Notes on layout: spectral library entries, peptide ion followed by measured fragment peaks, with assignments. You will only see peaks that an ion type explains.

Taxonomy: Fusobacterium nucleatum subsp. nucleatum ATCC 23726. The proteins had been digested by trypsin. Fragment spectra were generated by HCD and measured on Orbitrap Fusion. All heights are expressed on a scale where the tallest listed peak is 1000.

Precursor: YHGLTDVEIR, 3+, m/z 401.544
110.072(239) (Imm-H)
136.076(122) (Imm-Y)
158.093(344) (y1-NH3)
175.119(694) (y1)
195.088(142) (internal HG)
197.129(202) (internal LT-H2O)
215.140(264) (internal LT)
243.135(171) (internal EI)
271.177(193) (y2-NH3)
273.136(199) (a2)
288.204(934) (y2)
301.130(1000) (b2)
358.152(595) (b3)
399.236(263) (y3-H2O)
417.247(771) (y3)
516.315(210) (y4)
Confidence: secure, 99%